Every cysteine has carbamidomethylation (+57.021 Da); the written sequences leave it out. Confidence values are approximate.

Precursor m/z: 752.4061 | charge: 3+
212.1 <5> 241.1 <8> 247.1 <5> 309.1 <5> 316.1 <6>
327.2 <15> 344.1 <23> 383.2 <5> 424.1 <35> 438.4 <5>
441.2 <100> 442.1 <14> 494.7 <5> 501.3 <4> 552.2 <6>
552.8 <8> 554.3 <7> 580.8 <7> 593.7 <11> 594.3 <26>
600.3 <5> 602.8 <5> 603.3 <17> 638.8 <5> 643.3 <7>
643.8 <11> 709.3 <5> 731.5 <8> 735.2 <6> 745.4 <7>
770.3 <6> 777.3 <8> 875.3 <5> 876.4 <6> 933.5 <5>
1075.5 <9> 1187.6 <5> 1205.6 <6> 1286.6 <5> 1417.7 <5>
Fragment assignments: y_4 441.2, y_4-NH3 424.1, y_3 344.1, y_3-NH3 327.2, y_4 isotope 442.1, b_12²⁺ 580.8, b_15²⁺ 745.4, y_5 554.3, y_2 247.1, b_4 383.2
Candidate: ADVPASNGVIHVIDTVIIPPNN 0.90
Explained intensity: 50%
Backbone bonds with an ion: 7 of 21
Stretches of unproven order: A1-P4, A5-V12, I13-T15, V16-I17

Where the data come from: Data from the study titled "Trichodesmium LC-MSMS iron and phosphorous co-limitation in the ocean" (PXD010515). This one is from Trichodesmium erythraeum IMS101. Conditions of this sample: strain: IMS101. Cleaved with trypsin. The instrument in this experiment was Orbitrap Fusion. Fragment tolerance: 0.5 m/z.